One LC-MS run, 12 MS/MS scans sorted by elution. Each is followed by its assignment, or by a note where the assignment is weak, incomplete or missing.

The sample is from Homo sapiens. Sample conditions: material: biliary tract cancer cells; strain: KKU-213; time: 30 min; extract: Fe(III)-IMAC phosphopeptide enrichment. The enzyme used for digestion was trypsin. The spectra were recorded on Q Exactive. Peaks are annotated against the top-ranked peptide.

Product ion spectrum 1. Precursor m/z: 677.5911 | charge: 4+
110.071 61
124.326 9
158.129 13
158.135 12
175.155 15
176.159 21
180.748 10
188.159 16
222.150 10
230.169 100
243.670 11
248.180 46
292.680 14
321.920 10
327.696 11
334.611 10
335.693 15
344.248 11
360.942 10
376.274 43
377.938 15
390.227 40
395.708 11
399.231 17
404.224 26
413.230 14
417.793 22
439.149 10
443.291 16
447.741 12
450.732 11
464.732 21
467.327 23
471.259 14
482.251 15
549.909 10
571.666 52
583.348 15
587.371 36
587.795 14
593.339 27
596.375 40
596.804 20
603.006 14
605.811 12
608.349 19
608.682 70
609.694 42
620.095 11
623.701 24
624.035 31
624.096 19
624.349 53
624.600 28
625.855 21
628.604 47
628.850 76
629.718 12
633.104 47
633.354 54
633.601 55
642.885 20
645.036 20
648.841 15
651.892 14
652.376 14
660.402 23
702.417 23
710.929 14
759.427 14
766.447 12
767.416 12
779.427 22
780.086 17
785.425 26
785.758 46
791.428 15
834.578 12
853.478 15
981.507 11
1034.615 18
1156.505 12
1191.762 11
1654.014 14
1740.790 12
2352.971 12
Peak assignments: y1 +K[TMT6plex] at 376.27, y3 +TK[TMT6plex] at 834.58, y3++ at 417.79, y4++ +V at 467.33, y8++ at 596.38, y9++ +Q at 660.40, y10++ +T at 710.93, b2 +[TMT6plex]-GR at 443.29, b2++ at 222.15, y8-H2O++ at 587.37, y9-NH3++ at 651.89, y10-NH3++ at 702.42, y11-NH3++ at 766.45, b4-H2O at 583.35, b5-H3PO4++ at 335.69, b6-H3PO4++ at 404.22, b7-H3PO4++ at 447.74, Imm-H at 110.07, cleaved tag at 230.17
Proposed sequence: [TMT6plex]-GRASS[Phospho]HSS[Phospho]QTQGGGSVTK[TMT6plex]K[TMT6plex]
Assignment confidence: 30%
Close rivals: [TMT6plex]-GRAS[Phospho]SHSS[Phospho]QTQGGGSVTK[TMT6plex]K[TMT6plex] 25%; [TMT6plex]-GRASS[Phospho]HSSQT[Phospho]QGGGSVTK[TMT6plex]K[TMT6plex] 5%; [TMT6plex]-GRAS[Phospho]SHSSQT[Phospho]QGGGSVTK[TMT6plex]K[TMT6plex] 5%
The peaks do not settle the modification site.
Measured neutral mass: 2706.335 Da

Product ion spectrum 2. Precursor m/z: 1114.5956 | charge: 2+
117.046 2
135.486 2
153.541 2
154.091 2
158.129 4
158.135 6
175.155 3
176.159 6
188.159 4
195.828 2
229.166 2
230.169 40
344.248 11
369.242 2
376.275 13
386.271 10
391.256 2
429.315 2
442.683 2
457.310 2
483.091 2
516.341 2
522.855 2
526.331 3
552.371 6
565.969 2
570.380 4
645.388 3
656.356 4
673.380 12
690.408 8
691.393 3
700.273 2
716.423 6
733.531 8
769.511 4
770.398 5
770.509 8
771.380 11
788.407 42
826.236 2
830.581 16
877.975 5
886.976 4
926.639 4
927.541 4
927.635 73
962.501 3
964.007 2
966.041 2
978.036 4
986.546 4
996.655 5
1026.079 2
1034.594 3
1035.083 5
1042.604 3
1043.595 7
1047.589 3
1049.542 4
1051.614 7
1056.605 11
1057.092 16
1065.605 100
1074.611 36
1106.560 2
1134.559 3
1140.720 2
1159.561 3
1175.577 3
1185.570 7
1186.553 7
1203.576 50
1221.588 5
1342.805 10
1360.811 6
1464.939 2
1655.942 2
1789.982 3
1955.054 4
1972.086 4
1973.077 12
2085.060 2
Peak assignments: y1 +K[TMT6plex] at 376.28, y2 +K[TMT6plex] at 733.53, y3 +P at 830.58, y4 +P at 927.64, b1 +[TMT6plex]-R at 386.27, b2 +A at 457.31, b4 +SE at 673.38, b5 +D at 788.41, b9 at 1134.56, y5-H3PO4 at 996.66, y7-H3PO4 at 1140.72, y9-H3PO4 at 1342.81, b3-H2O at 526.33, b4-NH3 at 656.36, b5-H2O at 770.40, b5-NH3 at 771.38, b10-H3PO4 at 1203.58, b13-H3PO4++ at 877.98, a2 at 429.32, a3 at 516.34, a4 at 645.39, a9 at 1106.56, precursor-H3PO4++ at 1065.61, internal-PPK[TMT6plex] at 552.37, cleaved tag at 230.17
Proposed sequence: [TMT6plex]-RASEDTTSGS[Phospho]PPK[TMT6plex]K[TMT6plex]
Assignment confidence: 99%
Chemical formula: C83[13C]12H162N22[15N]3O33P
Calculated mass: 2227.1818 Da
Cleavages seen: 9 of 13
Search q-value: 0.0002
Measured neutral mass: 2227.177 Da

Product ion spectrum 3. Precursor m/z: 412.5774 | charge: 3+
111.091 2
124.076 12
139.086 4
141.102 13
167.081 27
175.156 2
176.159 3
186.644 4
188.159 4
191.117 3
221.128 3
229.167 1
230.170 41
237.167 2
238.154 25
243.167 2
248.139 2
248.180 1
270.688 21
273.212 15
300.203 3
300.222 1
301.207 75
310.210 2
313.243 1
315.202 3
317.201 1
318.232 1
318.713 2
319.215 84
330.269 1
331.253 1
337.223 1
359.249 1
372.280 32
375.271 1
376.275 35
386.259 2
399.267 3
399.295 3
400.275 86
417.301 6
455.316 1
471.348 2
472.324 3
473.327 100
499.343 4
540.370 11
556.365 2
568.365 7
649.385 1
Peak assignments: y1 +K[TMT6plex] at 376.28, y2 +P at 473.33, y2++ at 237.17, b1 +[TMT6plex]-A at 301.21, b2 +V at 400.28, b3 +V at 499.34, y1-NH3 at 359.25, y2-H2O at 455.32, b4-H3PO4 at 568.37, a1 at 273.21, a2 at 372.28, a3 at 471.35, cleaved tag at 230.17
Proposed sequence: [TMT6plex]-AVVS[Phospho]PPK[TMT6plex]
Assignment confidence: 80%
Measured neutral mass: 1234.710 Da

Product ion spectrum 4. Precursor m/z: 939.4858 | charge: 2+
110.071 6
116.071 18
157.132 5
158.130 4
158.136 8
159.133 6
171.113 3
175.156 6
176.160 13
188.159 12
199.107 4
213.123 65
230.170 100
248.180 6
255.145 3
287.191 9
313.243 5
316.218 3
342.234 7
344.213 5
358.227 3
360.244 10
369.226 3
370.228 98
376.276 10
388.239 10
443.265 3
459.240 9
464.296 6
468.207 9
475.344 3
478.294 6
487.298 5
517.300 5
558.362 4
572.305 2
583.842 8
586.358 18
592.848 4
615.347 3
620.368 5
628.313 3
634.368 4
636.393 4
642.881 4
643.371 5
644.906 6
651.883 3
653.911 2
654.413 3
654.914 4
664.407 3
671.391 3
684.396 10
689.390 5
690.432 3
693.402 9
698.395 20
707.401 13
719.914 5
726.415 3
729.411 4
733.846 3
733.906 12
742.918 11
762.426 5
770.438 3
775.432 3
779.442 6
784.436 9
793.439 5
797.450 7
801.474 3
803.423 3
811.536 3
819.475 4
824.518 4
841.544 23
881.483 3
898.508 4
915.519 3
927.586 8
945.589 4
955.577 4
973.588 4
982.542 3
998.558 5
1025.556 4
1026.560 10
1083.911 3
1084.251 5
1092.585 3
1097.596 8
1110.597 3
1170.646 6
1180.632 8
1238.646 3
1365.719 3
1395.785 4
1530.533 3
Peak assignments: y1 +P at 116.07, y2 +P at 213.12, b1 +[TMT6plex]-G at 287.19, b2 +T at 388.24, b5 +PMK[TMT6plex] at 973.59, b7++ +PN at 592.85, b8++ +T at 643.37, b9++ +Q at 707.40, b10++ +A at 742.92, b2-H2O at 370.23, b5-H2O at 955.58, b7-H2O++ at 583.84, b8-H2O++ at 634.37, b9-H2O at 1395.79, b9-H2O++ at 698.40, b10-H2O++ at 733.91, b11-H3PO4++ at 784.44, a2 at 360.24, a5 at 945.59, internal-PMK[TMT6plex] at 586.36, internal-PMK[TMT6plex]PN at 797.45, cleaved tag at 230.17
Proposed sequence: [TMT6plex]-GTPMK[TMT6plex]PNTQAT[Phospho]PP
Assignment confidence: 95%
Chemical formula: C73[13C]8H135N18[15N]2O26PS
Calculated mass: 1876.9524 Da
Cleavages seen: 9 of 12
Measured neutral mass: 1876.957 Da

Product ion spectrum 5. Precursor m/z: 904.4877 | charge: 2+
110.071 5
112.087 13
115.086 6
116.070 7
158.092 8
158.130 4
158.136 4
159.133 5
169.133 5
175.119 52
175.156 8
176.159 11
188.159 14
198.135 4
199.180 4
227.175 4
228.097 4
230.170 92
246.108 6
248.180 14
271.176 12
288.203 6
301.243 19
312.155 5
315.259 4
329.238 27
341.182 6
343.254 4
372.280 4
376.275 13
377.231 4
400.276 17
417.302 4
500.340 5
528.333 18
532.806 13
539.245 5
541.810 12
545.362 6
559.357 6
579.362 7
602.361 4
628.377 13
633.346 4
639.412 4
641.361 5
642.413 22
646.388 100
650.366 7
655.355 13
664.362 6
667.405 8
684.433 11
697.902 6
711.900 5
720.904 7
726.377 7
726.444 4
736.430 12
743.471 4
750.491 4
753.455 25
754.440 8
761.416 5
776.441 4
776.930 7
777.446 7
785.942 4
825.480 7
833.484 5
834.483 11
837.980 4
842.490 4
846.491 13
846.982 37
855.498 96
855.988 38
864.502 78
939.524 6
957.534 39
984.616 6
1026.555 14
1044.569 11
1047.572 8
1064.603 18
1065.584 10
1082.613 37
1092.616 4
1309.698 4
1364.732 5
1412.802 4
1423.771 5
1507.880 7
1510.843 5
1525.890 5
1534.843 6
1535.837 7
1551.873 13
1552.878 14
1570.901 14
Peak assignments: y1 +R at 175.12, y2 +L at 288.20, y5 +GTI at 559.36, y6 +S at 646.39, y7 +D at 761.42, y9 +PV at 957.53, b1 +[TMT6plex]-V at 329.24, b2 +A at 400.28, b3 +Q at 528.33, b4 +R at 684.43, y1-NH3 at 158.09, y2-NH3 at 271.18, y6-H2O at 628.38, y9-H2O at 939.52, y10-H3PO4 at 1026.56, b4-NH3 at 667.41, b5-H3PO4 at 753.46, b8-H3PO4 at 1064.60, b8-H3PO4++ at 532.81, b11-H3PO4 at 1309.70, b11-H3PO4++ at 655.36, b12-H3PO4++ at 711.90, a1 at 301.24, a2 at 372.28, a3 at 500.34, precursor-H3PO4++ at 855.50, internal-IL-CO at 199.18, internal-IL at 227.18, internal-SGT-H2O at 228.10, internal-SGT at 246.11, internal-PVD at 312.16, Imm-R-NH3 at 112.09, cleaved tag at 230.17
Proposed sequence: [TMT6plex]-VAQRS[Phospho]PVDSGTILR
Assignment confidence: 99%
Chemical formula: C71[13C]4H132N22[15N]O26P
Calculated mass: 1806.9556 Da
Cleavages seen: 10 of 13
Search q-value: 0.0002
Measured neutral mass: 1806.961 Da

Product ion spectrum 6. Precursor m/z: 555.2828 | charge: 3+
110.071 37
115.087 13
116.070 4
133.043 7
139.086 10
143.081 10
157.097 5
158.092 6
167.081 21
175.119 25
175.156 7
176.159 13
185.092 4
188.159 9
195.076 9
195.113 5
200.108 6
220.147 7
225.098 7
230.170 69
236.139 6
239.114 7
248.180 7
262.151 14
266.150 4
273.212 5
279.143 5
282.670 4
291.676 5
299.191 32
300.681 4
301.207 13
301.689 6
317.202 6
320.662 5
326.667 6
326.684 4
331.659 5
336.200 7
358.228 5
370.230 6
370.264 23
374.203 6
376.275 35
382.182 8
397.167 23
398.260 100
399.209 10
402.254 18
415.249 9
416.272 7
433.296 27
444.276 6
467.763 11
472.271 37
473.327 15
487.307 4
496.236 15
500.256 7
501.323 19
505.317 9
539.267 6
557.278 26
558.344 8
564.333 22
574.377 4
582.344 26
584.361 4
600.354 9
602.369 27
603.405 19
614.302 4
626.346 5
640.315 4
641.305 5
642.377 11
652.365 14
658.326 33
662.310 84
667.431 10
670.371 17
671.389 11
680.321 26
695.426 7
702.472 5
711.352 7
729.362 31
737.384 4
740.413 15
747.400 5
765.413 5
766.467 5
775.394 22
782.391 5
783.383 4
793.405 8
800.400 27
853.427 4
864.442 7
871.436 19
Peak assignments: y1 +R at 175.12, y2 +S at 262.15, y3 +H at 399.21, y3++ at 200.11, y4 +T at 500.26, y5 +G at 557.28, y5++ at 279.14, y6 +T at 658.33, y7 +A at 729.36, y8 +A at 800.40, y9 +A at 871.44, b1 +[TMT6plex]-S[Phospho] at 397.17, b2 +V at 496.24, b4 +PS at 680.32, b5 +I at 793.41, b6 +A at 864.44, y1-NH3 at 158.09, y3-NH3 at 382.18, y5-H2O at 539.27, y6-H2O at 640.32, y6-NH3 at 641.31, y6-H2O++ at 320.66, y7-H2O at 711.35, y8-H2O at 782.39, y9-H2O at 853.43, b2-H3PO4 at 398.26, b4-H3PO4 at 582.34, b4-H2O at 662.31, b5-H3PO4 at 695.43, b5-H2O at 775.39, b6-H3PO4 at 766.47, a5 at 765.41, internal-AA-CO at 115.09, internal-AA at 143.08, internal-PS-CO at 157.10, internal-PS-H2O at 167.08, internal-PS at 185.09, internal-HS at 225.10, internal-TH at 239.11, Imm-H at 110.07, cleaved tag at 230.17
Proposed sequence: [TMT6plex]-S[Phospho]VPSIAAATGTHSR
Assignment confidence: 99%
Chemical formula: C64[13C]4H116N20[15N]O25P
Calculated mass: 1662.8293 Da
Cleavages seen: 12 of 13
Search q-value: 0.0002
Measured neutral mass: 1662.827 Da

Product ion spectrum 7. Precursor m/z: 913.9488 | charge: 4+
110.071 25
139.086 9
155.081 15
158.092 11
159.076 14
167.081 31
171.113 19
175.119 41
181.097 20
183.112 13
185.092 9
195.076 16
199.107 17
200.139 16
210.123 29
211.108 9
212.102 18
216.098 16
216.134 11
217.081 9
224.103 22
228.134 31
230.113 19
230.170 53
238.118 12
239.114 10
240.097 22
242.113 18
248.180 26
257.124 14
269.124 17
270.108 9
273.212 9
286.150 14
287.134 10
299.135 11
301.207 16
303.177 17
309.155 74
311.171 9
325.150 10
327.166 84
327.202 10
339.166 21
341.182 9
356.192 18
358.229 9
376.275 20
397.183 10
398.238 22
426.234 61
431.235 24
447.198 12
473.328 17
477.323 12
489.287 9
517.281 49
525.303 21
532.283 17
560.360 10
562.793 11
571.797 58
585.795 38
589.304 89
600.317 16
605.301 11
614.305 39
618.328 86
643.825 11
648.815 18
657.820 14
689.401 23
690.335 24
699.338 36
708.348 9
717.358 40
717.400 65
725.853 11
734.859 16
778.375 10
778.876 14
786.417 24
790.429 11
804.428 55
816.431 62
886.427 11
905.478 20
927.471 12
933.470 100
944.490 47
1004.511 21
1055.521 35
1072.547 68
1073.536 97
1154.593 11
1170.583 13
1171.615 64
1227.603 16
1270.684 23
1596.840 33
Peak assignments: y1 +R at 175.12, y2 +Q at 303.18, y3 +Q at 431.24, y4 +T at 532.28, y5 +G at 589.30, y6 +Q at 717.36, y7 +V at 816.43, y8 +Q at 944.49, y9 +Q at 1072.55, y10 +V at 1171.62, y11 +V at 1270.68, y14 +PTQ at 1596.84, b1 +[TMT6plex]-A at 301.21, b3 +SE at 517.28, b4 +T at 618.33, b5 +V at 717.40, b6 +S at 804.43, b7 +E at 933.47, b8 +A at 1004.51, y1-NH3 at 158.09, y2-NH3 at 286.15, y8-NH3 at 927.47, y9-NH3 at 1055.52, y10-NH3 at 1154.59, b4-H2O at 600.32, b6-H2O at 786.42, b9-H3PO4 at 1073.54, b10-H3PO4 at 1170.58, b11-H3PO4 at 1227.60, a1 at 273.21, a3 at 489.29, a5 at 689.40, a7 at 905.48, internal-PG at 155.08, internal-AS at 159.08, internal-PT-CO at 171.11, internal-PT-H2O at 181.10, internal-PT at 199.11, internal-QV-CO at 200.14, internal-QT-H2O at 212.10, internal-SQ at 216.10, internal-SE at 217.08, internal-PGS-H2O at 224.10, internal-QV at 228.13, internal-QT at 230.11, internal-PGS at 242.11, internal-QQ at 257.12, internal-ASQ-H2O at 269.12, internal-ASQ at 287.13, internal-PTQ-H2O at 309.16, internal-PTQ at 327.17, internal-QVV at 327.20, internal-VQQ at 356.19, internal-VPTQ at 426.23, internal-PTQVV at 525.30, cleaved tag at 230.17
Proposed sequence: [TMT6plex]-ASETVSEAS[Phospho]PGSTASQTGVPTQVVQQVQGTQQR
Assignment confidence: 99%
Chemical formula: C144[13C]4H248N44[15N]O60P
Calculated mass: 3651.7580 Da
Cleavages seen: 19 of 32
Measured neutral mass: 3651.766 Da

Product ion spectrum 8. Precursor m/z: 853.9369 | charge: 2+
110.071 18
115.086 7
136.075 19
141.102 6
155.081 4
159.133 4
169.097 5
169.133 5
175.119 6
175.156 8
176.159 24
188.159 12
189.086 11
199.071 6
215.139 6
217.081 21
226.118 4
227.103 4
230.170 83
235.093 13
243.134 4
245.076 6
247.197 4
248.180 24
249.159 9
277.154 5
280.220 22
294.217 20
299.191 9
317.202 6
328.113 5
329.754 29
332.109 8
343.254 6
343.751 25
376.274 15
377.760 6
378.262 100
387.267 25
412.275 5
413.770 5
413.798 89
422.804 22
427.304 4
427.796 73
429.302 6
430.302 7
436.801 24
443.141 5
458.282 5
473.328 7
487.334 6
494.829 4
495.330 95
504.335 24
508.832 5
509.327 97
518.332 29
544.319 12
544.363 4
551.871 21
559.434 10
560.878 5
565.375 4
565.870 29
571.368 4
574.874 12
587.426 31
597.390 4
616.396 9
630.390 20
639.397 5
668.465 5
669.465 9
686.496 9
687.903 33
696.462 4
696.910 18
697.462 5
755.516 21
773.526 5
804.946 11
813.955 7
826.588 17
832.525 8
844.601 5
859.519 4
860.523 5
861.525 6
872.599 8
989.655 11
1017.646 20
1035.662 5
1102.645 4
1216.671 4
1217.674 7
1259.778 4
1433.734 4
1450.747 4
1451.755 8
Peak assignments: b1 +[TMT6plex]-K[TMT6plex] at 587.43, b2 +V at 686.50, b3 +S at 773.53, b4 +V at 872.60, b5 +Y at 1035.66, b5++ at 518.33, b6++ +L at 574.87, b7++ +E at 639.40, b8++ +D at 696.91, y2-H3PO4 at 217.08, y3-H3PO4 at 332.11, b2-NH3 at 669.47, b3-H2O at 755.52, b5-H2O at 1017.65, b5-H2O++ at 509.33, b6-H2O++ at 565.87, b7-H2O at 1259.78, b7-H2O++ at 630.39, b8-H2O++ at 687.90, a1 at 559.43, a4 at 844.60, precursor-H3PO4++ at 804.95, Imm-Y at 136.08, cleaved tag at 230.17
Proposed sequence: [TMT6plex]-K[TMT6plex]VSVYLEDT[Phospho]D
Assignment confidence: 98%
Chemical formula: C67[13C]8H122N13[15N]2O27P
Calculated mass: 1705.8581 Da
Cleavages seen: 8 of 9
Measured neutral mass: 1705.859 Da

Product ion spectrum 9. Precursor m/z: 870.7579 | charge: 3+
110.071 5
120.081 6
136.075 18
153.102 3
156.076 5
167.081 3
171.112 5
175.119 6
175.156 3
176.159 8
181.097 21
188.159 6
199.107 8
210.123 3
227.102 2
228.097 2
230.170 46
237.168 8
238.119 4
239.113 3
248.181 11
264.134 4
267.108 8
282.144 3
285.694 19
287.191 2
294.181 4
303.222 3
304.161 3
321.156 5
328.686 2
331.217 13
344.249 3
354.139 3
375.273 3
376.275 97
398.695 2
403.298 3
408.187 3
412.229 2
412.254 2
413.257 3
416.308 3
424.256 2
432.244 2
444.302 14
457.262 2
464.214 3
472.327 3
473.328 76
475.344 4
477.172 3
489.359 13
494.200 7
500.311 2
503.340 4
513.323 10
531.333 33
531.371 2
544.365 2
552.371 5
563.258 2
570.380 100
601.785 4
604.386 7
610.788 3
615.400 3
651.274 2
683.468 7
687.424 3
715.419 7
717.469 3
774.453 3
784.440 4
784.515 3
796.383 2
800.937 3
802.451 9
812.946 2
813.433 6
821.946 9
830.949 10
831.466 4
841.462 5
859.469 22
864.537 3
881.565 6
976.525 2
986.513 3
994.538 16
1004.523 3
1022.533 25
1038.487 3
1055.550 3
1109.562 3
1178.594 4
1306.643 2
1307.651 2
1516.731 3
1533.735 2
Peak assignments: y1 +K[TMT6plex] at 376.28, y2 +P at 473.33, y2++ at 237.17, y3 +P at 570.38, y3++ at 285.69, y4 +L at 683.47, y5 +T at 784.52, y6 +P at 881.57, b1 +[TMT6plex]-T at 331.22, b2 +L at 444.30, b3 +S at 531.33, b5 +PS at 715.42, b6 +S at 802.45, b7 +G at 859.47, b8 +Y at 1022.53, b9 +S at 1109.56, y3-H2O at 552.37, y6-NH3 at 864.54, b3-H2O at 513.32, b6-H2O at 784.44, b7-H2O at 841.46, b8-H2O at 1004.52, b10-H3PO4 at 1178.59, b11-H3PO4 at 1306.64, a1 at 303.22, a2 at 416.31, a3 at 503.34, a5 at 687.42, a6 at 774.45, a8 at 994.54, internal-PT-CO at 171.11, internal-PT-H2O at 181.10, internal-PT at 199.11, Imm-Y at 136.08, cleaved tag at 230.17, b11-H3PO4 isotope at 1307.65
Proposed sequence: [TMT6plex]-TLSPSSGYSS[Phospho]QSGT[Phospho]PTLPPK[TMT6plex]
Assignment confidence: 40%
Close rivals: [TMT6plex]-TLSPSSGYSSQS[Phospho]GT[Phospho]PTLPPK[TMT6plex] 35%; [TMT6plex]-TLSPSSGYSS[Phospho]QS[Phospho]GTPTLPPK[TMT6plex] 20%
The peaks do not settle the modification site.
Measured neutral mass: 2609.252 Da

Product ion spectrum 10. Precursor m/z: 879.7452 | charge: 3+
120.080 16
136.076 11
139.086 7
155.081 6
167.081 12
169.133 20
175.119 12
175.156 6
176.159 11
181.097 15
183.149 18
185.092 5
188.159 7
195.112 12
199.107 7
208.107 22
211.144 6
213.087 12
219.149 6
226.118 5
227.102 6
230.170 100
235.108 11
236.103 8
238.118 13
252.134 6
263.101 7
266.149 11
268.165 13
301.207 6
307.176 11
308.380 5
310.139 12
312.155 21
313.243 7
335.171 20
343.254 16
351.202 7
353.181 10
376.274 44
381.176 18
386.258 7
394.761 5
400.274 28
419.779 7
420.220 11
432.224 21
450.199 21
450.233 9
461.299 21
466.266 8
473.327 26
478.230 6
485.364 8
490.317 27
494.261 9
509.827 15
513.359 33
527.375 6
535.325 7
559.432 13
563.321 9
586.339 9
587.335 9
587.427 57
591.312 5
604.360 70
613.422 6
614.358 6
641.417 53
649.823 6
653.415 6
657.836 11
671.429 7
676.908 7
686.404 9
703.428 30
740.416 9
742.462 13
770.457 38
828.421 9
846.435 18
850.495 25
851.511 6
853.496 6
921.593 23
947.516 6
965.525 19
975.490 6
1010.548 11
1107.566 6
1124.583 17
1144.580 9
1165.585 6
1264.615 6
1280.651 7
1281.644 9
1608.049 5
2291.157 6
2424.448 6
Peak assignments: y1 +K[TMT6plex] at 376.27, y2 +N at 490.32, y3 +N at 604.36, y4 +V at 703.43, y5 +F at 850.50, y6 +D at 965.53, b1 +[TMT6plex]-L at 343.25, b2 +G at 400.27, b3 +L at 513.36, b4 +Q at 641.42, b5 +E at 770.46, y3-NH3 at 587.34, y4-NH3 at 686.40, y6-H2O at 947.52, b8-H3PO4 at 1010.55, b9-H3PO4 at 1124.58, a3 at 485.36, a4 at 613.42, a5 at 742.46, internal-PVD at 312.16, Imm-F at 120.08, cleaved tag at 230.17
Proposed sequence: [TMT6plex]-LGLQEGS[Phospho]NNSS[Phospho]PVDFVNNK[TMT6plex]
Assignment confidence: 70%
Close rivals: [TMT6plex]-LGLQEGS[Phospho]NNS[Phospho]SPVDFVNNK[TMT6plex] 15%; [TMT6plex]-LGLQEGSNNS[Phospho]S[Phospho]PVDFVNNK[TMT6plex] 5%
The peaks do not settle the modification site.
Measured neutral mass: 2636.214 Da

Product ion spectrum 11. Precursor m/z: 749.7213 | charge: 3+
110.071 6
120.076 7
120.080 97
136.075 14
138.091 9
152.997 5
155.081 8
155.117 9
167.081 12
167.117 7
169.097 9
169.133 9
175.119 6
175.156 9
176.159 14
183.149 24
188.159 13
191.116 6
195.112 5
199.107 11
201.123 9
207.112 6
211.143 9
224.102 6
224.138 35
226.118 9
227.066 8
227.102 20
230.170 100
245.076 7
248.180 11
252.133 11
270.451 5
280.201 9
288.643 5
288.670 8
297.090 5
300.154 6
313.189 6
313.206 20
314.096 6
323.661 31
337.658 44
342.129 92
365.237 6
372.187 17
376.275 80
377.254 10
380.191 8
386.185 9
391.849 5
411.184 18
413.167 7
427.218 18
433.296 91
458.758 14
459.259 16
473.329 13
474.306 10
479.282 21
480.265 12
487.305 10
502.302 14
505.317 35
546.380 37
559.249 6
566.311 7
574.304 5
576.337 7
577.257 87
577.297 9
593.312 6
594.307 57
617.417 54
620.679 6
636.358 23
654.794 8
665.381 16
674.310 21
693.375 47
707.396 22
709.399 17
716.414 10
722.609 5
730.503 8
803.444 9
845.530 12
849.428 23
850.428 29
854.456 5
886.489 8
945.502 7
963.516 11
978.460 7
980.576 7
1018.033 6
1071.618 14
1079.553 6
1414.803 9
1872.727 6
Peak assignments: y1 +K[TMT6plex] at 376.28, y2 +G at 433.30, y3 +L at 546.38, y4 +A at 617.42, y5 +I at 730.50, y6 +D at 845.53, y8 +PE at 1071.62, b1 +[TMT6plex]-T[Phospho] at 411.18, b3-H3PO4 at 577.26, b4-H3PO4 at 674.31, internal-DIA at 300.15, internal-PED at 342.13, internal-PPPPI at 502.30, cleaved tag at 230.17
Proposed sequence: [TMT6plex]-T[Phospho]PS[Phospho]PPPPIPEDIALGK[TMT6plex]
Assignment confidence: 99%
Chemical formula: C91[13C]8H163N19[15N]2O33P2
Calculated mass: 2246.1406 Da
Cleavages seen: 8 of 15
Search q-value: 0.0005
Measured neutral mass: 2246.142 Da

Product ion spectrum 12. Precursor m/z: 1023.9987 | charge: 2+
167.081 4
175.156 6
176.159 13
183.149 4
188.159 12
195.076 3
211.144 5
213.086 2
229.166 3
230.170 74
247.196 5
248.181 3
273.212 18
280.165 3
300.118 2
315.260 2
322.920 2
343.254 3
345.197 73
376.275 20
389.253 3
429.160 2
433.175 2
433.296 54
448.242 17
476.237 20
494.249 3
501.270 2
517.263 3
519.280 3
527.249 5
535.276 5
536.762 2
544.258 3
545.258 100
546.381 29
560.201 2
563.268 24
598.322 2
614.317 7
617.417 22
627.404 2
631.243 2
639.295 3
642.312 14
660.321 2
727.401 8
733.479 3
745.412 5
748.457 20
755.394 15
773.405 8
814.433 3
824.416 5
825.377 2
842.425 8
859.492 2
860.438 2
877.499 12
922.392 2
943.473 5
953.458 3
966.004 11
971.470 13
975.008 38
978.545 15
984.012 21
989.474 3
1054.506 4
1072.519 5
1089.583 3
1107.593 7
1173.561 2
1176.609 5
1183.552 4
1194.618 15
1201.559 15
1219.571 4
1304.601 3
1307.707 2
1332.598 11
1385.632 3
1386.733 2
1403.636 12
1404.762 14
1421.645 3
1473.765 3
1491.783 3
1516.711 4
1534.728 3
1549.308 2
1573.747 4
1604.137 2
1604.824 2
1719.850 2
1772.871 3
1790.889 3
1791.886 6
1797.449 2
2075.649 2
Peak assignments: y1 +K[TMT6plex] at 376.28, y2 +G at 433.30, y3 +L at 546.38, y4 +A at 617.42, y5 +M at 748.46, y6 +E at 877.50, y7 +T at 978.55, y8 +E at 1107.59, y9 +S at 1194.62, y10 +L at 1307.71, y11 +P at 1404.76, b1 +[TMT6plex]-D at 345.20, b2 +M at 476.24, y6-H2O at 859.49, y8-H2O at 1089.58, y9-H2O at 1176.61, y13-H3PO4 at 1604.82, b3-H3PO4 at 545.26, b4-H3PO4 at 642.31, b5-H3PO4 at 755.39, b6-H3PO4 at 842.43, b6-H2O at 922.39, b7-H3PO4 at 971.47, b8-H3PO4 at 1072.52, b9-H3PO4 at 1201.56, b10-H3PO4 at 1332.60, b11-H3PO4 at 1403.64, b12-H3PO4 at 1516.71, b13-H3PO4 at 1573.75, a2 at 448.24, precursor-H3PO4++ at 975.01, internal-PL-CO at 183.15, internal-PL at 211.14, internal-TEMA at 433.18, cleaved tag at 230.17
Proposed sequence: [TMT6plex]-DMS[Phospho]PLSETEMALGK[TMT6plex]
Assignment confidence: 95%
Chemical formula: C78[13C]8H146N17[15N]2O31PS2
Calculated mass: 2045.9820 Da
Cleavages seen: 13 of 13
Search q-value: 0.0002
Measured neutral mass: 2045.983 Da